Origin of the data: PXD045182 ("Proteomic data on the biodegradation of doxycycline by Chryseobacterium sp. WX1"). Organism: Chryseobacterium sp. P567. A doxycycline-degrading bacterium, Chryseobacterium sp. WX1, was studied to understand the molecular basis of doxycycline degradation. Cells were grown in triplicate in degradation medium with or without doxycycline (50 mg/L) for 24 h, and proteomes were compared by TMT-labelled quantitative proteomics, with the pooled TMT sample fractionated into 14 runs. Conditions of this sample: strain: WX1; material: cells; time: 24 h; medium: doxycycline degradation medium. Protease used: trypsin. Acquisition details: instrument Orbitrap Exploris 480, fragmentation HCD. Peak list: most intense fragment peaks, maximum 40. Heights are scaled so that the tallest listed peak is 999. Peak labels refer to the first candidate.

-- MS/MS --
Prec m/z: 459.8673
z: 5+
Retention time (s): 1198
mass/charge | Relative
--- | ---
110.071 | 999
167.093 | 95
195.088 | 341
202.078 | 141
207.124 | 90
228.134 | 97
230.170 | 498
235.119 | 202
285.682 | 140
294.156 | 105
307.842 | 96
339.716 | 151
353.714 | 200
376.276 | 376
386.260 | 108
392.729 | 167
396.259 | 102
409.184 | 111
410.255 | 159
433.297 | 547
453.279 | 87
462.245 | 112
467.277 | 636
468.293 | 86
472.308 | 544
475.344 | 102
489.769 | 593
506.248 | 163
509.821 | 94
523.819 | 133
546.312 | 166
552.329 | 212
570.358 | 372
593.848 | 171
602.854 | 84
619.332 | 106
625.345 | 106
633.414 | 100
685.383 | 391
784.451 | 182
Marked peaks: 110.071 -> imm. H | 467.277 -> b6 2+ | 489.769 -> y7 2+ | 433.297 -> y2 | 472.308 -> b2 | 230.170 -> whole tag | 685.383 -> y4 | 376.276 -> y1 | 570.358 -> y3 | 195.088 -> internal GH | 552.329 -> b8 2+ | 235.119 -> internal PH | 353.714 -> b4 2+ | 784.451 -> y5 | 593.848 -> b9-H2O 2+ | 392.729 -> y5 2+ | 546.312 -> y8 2+ | 410.255 -> b5 2+ | 285.682 -> y3 2+ | 523.819 -> b7 2+ | 462.245 -> internal PHLN | 409.184 -> internal GHVD | 625.345 -> y10 2+ | 294.156 -> internal GHV | 228.134 -> internal LN | 307.842 -> y6 3+ | 167.093 -> internal GH-CO | 207.124 -> internal PH-CO | 602.854 -> b9 2+
Best candidate: NK[TMT6plex]PHLNIGTIGHVDHGK[TMT6plex]
Reliability: 99%
Formula: C96[13C]8H169N29[15N]2O27
Calculated mass: 2294.3013 Da
Mass error: -0.5 ppm
Matched intensity: 86%
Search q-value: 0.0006
Order not shown by the fragments: N1-K2, P3-H4